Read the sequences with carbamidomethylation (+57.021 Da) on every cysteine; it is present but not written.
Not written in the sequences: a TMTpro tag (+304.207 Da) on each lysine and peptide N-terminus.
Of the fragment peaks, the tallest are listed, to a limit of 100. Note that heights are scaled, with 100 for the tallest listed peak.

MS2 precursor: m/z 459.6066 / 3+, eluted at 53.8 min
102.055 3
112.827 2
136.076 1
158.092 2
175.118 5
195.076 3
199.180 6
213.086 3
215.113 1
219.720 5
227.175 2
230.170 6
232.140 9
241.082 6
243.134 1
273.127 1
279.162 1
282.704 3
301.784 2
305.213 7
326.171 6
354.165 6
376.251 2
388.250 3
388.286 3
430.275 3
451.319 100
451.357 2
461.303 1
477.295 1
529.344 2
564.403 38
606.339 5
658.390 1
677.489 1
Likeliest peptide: ATEIEVGVVR - fairly high, 90%
Chemical formula: C54[13C]7H106N14[15N]2O19 | Monoisotopic mass: 1375.7996 Da | Precursor error: -1.2 ppm | Explained intensity: 13% | Bond coverage: 7 of 9 | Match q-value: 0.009
Identified fragments: 175.12: y1, 430.28: y4, 529.34: y5, 658.39: y6, 376.25: b1, 477.30: b2, 606.34: b3, 158.09: y1-NH3, 102.06: imm. E, 305.21: cleaved tag

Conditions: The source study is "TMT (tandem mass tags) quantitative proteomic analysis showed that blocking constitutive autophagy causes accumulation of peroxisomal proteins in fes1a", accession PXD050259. Organism(s): Arabidopsis thaliana. Sample details: material: seedlings; medium: MS solid medium. Protein digestion was performed with trypsin. Note that the data were acquired on Q Exactive HF with HCD fragmentation.